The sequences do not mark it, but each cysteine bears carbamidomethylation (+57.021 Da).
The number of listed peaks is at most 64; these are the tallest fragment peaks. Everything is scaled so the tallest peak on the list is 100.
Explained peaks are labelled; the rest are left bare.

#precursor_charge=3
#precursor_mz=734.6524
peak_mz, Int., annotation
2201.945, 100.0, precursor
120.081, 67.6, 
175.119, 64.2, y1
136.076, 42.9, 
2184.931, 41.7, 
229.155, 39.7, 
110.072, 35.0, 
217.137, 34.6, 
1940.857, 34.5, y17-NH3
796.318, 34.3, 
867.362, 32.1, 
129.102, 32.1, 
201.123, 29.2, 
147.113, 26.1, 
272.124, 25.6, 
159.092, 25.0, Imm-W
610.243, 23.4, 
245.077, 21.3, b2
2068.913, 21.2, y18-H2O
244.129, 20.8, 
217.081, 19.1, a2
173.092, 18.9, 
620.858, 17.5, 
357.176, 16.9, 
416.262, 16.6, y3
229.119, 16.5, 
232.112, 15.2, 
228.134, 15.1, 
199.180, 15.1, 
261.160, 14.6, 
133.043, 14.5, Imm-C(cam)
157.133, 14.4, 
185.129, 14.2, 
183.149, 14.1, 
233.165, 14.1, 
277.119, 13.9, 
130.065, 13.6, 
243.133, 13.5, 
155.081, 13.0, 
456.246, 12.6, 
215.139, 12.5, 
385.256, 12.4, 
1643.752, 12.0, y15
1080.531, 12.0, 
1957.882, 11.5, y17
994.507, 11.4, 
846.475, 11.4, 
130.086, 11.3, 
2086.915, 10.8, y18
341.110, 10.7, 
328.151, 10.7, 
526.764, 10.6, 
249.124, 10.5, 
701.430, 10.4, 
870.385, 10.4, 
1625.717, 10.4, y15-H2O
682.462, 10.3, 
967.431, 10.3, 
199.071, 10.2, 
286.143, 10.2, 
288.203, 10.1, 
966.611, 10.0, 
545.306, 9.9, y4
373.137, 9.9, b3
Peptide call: DEQWTEALSACGSALELQR plus a calcium ion in place of two protons (+37.947 Da), site not determined
Est. probability: 40%
Other contenders: another sequence or form (60%)
Precursor neutral mass: 2200.935 Da

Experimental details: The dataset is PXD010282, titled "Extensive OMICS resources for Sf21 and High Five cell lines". The study's record names Spodoptera frugiperda and Trichoplusia ni. Recorded for this sample: strain: Sf21; material: cells; extract: tryptic peptides, high pH reversed-phase prefractionated; method: MaxQuant Andromeda peak list, HCD FTMS. Protein cleavage by trypsin. Fragments with a clear isotope pattern were recalculated as singly charged ions.